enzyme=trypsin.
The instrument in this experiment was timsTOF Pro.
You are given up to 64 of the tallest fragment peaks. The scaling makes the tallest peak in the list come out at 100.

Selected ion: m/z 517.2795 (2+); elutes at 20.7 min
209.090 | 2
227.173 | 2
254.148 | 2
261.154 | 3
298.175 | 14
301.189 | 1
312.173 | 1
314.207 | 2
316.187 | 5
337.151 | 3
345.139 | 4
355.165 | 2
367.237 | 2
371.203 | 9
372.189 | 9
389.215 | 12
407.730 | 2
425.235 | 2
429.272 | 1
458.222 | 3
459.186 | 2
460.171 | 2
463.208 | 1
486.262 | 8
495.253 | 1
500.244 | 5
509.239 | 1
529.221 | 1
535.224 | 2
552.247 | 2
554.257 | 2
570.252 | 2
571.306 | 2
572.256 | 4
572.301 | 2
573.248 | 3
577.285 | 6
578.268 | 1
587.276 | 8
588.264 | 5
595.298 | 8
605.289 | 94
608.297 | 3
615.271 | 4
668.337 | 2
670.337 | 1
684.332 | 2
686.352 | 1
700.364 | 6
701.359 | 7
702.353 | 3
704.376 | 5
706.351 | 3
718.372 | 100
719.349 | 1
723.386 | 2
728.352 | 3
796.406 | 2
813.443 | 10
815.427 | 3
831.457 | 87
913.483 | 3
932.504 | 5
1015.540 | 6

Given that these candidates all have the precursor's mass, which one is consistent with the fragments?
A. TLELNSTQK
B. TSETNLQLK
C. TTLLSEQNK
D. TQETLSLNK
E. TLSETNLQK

Answer C: TTLLSEQNK. Compare the matched b and y ions: 3 for A, 1 for B, 8 for C, 2 for D and 1 for E.

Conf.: 99%
Identified fragments: y6 (718.372) | y5 (605.289) | y7 (831.457) | b3-H2O (298.175) | y3 (389.215) | y7-H2O (813.443) | y3-NH3 (372.189) | y3-H2O (371.203) | y5-H2O (587.276) | y6-H2O (700.364) | y8 (932.504) | y4-H2O (500.244) | y5-NH3 (588.264) | b3 (316.187) | internal-SEQ (345.139) | y2 (261.154) | internal-LSEQ (458.222) | internal-LLS (314.207) | internal-SEQN (459.186) | b4 (429.272)